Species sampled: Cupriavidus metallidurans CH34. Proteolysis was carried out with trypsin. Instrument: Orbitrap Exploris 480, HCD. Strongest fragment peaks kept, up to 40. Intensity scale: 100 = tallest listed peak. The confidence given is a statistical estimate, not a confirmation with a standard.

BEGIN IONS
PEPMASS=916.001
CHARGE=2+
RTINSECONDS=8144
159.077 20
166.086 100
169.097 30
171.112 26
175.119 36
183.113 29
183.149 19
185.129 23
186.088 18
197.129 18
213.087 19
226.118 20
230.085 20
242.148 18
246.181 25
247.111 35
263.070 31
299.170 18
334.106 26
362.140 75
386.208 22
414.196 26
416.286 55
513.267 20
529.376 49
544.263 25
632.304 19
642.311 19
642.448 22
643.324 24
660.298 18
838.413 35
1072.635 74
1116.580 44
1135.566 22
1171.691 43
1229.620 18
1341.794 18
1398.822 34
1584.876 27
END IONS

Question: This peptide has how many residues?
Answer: Residues: 18.

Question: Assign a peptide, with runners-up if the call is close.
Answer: VM[+15.9949]DAGGLVSDDIIIGLVK
ID confidence: very strong, 99%

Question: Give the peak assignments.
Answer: 183.113: b2-CH4SO, 186.088: int. AGG, 246.181: y2, 247.111: b2, 299.170: int. AGGL, 334.106: int. M[+15.9949]DA, 362.140: b3, 416.286: y4, 529.376: y5, 632.304: a7, 642.448: y6, 660.298: b7, 1072.635: y10, 1171.691: y11, 1341.794: y13, 1398.822: y14, 1584.876: y16

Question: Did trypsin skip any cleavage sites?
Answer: Missed sites: 0.